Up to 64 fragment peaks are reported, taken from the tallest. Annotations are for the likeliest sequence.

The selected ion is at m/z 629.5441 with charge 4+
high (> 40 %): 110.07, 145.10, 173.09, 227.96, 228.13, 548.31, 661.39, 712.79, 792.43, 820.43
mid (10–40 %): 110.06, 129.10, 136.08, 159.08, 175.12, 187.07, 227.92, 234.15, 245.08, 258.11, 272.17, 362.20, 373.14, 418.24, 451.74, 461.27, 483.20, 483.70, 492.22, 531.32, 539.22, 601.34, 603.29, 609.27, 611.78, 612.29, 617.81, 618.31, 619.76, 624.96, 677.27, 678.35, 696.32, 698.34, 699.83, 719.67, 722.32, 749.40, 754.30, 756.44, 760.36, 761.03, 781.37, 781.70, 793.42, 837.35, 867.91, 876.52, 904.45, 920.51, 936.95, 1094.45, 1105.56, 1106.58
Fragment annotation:
ion	m/z
y1	175.12
y3	418.24
y4	531.32
y5	678.35
y6	749.40
y7	820.43
y10	1105.56
y11++	617.81
y15++	867.91
y19+++	719.67
y21+++	781.70
b2	173.09
y7-CH4SO	756.44
y8-NH3++	451.74
b14-H2O++	754.30
a2	145.10
int. GEA	258.11
int. GEAD	373.14
H immonium	110.07
Candidate: ATGEADVHFDTHEDAVAAM(ox)LKDR - 99%
Theoretical neutral mass: 2514.1445 Da
Bonds covered: 11 of 22
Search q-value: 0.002
Protein's organism: Mus musculus
Measured neutral mass: 2514.147 Da
Likely also present: M(ox)SMKEVDEQMLSVQSK/3 at m/z 629.30, with y2 234.15, y3 362.20, y4 461.27, y5 548.31, y6 661.39, b6 722.32, y7 792.43, b7 837.35, b9 1094.45

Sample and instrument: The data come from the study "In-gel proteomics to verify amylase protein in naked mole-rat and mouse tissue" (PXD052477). Species listed for the study: Mus musculus and Heterocephalus glaber. Recorded for this sample: extract: in-gel tryptic digest. The proteins were cleaved with trypsin. The measurements used Orbitrap Exploris 480 as the mass spectrometer and HCD for fragmentation.